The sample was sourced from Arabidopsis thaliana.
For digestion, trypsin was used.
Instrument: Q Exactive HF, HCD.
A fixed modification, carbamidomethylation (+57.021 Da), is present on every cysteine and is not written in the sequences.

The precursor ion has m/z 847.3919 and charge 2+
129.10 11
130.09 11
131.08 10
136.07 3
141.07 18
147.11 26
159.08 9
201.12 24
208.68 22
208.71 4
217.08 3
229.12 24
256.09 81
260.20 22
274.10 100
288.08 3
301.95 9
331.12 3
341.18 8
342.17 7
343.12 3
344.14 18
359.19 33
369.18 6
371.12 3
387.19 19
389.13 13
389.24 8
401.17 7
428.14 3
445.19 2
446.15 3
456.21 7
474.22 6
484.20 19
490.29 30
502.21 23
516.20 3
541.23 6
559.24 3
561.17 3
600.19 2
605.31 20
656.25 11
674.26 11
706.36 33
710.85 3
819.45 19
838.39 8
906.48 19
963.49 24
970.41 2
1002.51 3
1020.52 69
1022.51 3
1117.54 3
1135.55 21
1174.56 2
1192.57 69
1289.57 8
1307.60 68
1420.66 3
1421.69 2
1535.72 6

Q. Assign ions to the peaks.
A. b3 274.10, b3-H2O 256.09, y10 1020.52, y12 1192.57, y13 1307.60, a4 359.19, y6 706.36, y4 490.29, y1 147.11, internal SL 201.12, internal DL 229.12, y9 963.49, b5 502.21, y2 260.20, y11 1135.55, y5 605.31, y7 819.45, b4 387.19, y8 906.48, b5-H2O 484.20, internal DLD 344.14, b2-H2O 141.07, y1-NH3 130.09, b7-H2O 656.25, b7 674.26, y1-H2O 129.10, a2 131.08, b2 159.08, y3 389.24, precursor-H2O++ 838.39, internal DLDG 401.17, b6-H2O 541.23, b4-H2O 369.18, a5 474.22, internal DGD 288.08, y10-H2O 1002.51, internal TD 217.08, b6 559.24, y14++ 710.85, y11-H2O 1117.54, b11-H2O 970.41, y12-H2O 1174.56

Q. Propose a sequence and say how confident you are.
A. GTDLDGDGGSLTDTEIK (prob. 0.99)